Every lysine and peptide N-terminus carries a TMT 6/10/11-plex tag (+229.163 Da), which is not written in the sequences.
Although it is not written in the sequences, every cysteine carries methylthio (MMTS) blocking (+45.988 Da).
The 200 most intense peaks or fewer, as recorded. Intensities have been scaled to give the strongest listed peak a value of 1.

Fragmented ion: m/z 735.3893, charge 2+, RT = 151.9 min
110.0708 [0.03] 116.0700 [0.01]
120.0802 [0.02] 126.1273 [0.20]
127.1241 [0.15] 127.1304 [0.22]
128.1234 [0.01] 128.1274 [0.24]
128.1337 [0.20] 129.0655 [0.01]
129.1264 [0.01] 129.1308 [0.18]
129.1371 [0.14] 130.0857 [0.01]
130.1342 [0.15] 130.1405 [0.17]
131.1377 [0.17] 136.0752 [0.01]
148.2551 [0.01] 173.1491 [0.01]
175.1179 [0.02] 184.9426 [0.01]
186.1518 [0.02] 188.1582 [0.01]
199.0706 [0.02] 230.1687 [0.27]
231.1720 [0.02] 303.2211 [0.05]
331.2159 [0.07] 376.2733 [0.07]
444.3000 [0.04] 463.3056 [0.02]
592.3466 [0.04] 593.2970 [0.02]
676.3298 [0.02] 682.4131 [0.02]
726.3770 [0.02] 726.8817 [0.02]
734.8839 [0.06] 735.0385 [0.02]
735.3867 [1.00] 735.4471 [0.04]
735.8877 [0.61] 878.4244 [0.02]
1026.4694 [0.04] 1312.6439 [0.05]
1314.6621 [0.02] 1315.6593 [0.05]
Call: TLCGLDESK
ID confidence: 0.99
Elemental formula: C56[13C]8H110N12[15N]2O20S2; Theoretical neutral mass: 1468.7671 Da; Backbone bonds with an ion: 6 of 8; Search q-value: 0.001; Stretches of unproven order: G4-D6
Fragment annotation:
126.1273 → tag reporter
127.1241 → tag reporter
127.1304 → tag reporter
128.1234 → tag reporter
128.1274 → tag reporter
128.1337 → tag reporter
129.1264 → tag reporter
129.1308 → tag reporter
129.1371 → tag reporter
130.1342 → tag reporter
130.1405 → tag reporter
131.1377 → tag reporter
230.1687 → intact tag
231.1720 → intact tag iso1
303.2211 → a1
331.2159 → b1
376.2733 → y1
444.3000 → b2
463.3056 → y2
592.3466 → y3
593.2970 → b3
726.3770 → prec-18(2+)
726.8817 → prec-18(2+) iso1
735.3867 → prec(2+)
735.8877 → prec(2+) iso1
878.4244 → b6
1026.4694 → y7

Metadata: The study covers Mus musculus and Rattus norvegicus. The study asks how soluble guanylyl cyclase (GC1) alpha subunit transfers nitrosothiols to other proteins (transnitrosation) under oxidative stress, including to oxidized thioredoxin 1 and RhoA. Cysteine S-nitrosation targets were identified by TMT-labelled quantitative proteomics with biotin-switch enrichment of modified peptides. The protease here was trypsin. Instrument used: Q Exactive HF.